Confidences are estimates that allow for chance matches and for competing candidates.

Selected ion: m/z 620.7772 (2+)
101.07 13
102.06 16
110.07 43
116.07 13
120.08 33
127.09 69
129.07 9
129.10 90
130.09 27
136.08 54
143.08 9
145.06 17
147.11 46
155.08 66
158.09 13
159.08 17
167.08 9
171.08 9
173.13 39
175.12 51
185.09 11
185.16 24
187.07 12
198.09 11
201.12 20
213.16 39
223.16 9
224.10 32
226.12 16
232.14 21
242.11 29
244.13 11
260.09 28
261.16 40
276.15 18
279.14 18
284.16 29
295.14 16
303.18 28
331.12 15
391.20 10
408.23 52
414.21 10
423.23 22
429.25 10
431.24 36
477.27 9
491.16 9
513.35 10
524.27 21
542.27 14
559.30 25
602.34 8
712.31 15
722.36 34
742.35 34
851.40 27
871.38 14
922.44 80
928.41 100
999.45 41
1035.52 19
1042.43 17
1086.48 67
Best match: GPSAGESMTFEK
Certainty: almost certain
Mods: none; Molecular formula: C52H81N13O20S; Precursor error: -3.5 ppm; Intensity explained: 42%; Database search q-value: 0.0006; Precursor neutral mass: 1239.540 Da; Order not shown by the fragments: G1-P2, S7-M8
Peak labels: 102.06 is imm. E, 120.08 is imm. F, 127.09 is a2, 129.10 is y1-H2O, 130.09 is y1-NH3, 147.11 is y1, 155.08 is b2, 224.10 is b3-H2O, 242.11 is b3, 276.15 is y2, 295.14 is b4-H2O, 423.23 is y3, 524.27 is y4, 742.35 is y6, 871.38 is y7, 928.41 is y8, 999.45 is y9, 1086.48 is y10

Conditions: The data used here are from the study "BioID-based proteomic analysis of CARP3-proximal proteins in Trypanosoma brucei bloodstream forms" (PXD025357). This one is from Trypanosoma brucei. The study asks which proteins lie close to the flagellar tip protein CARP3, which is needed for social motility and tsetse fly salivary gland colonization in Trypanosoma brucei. The sample: material: cells; time: bloodstream form. Enzyme used for proteolysis: trypsin. Data acquired on Q Exactive. Peaks come from MaxQuant's processed lists, in which most multiply charged fragments are given as 1+.